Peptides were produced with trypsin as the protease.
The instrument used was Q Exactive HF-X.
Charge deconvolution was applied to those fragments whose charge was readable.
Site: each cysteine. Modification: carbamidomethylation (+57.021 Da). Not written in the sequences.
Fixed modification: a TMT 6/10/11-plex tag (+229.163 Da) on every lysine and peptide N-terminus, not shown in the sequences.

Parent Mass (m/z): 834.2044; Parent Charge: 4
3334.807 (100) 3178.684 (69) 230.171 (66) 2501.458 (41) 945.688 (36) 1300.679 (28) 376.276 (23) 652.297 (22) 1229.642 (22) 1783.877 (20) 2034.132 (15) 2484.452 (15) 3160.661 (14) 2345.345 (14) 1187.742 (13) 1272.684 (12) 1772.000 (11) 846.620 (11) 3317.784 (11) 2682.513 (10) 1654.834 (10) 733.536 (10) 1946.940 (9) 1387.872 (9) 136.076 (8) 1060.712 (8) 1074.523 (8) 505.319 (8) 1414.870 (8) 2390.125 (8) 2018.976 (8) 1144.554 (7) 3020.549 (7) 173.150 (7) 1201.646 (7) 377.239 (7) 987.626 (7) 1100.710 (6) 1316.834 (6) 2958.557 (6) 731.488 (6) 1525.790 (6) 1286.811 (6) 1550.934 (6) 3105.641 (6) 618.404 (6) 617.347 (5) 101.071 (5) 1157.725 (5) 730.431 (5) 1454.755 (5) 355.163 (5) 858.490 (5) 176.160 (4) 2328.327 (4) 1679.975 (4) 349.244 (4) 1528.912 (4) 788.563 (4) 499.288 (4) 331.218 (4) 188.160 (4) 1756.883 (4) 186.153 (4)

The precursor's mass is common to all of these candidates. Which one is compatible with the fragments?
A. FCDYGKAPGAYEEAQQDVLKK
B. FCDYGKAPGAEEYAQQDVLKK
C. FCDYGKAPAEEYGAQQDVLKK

Answer: B
Matched b and y ions stand at 17 for A, 21 for B and 15 for C.

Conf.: very high, 99%
What each peak is: y1 = 376.276, y2 = 733.536, y3 = 846.620, y4 = 945.688, y5 = 1060.712, y7 = 1316.834, y8 = 1387.872, y9 = 1550.934, y10 = 1679.975, y14 = 2034.132, y18 = 2682.513, b1 = 377.239, b3 = 652.297, b6 = 1229.642, b7 = 1300.679, b9 = 1454.755, b10 = 1525.790, b11 = 1654.834, b12 = 1783.877, b13 = 1946.940, b20 = 2958.557, y17-H2O = 2501.458, a1 = 349.244, a6 = 1201.646, a7 = 1272.684, internal PGAE = 355.163, imm(Q) = 101.071, imm(Y) = 136.076, whole tag = 230.171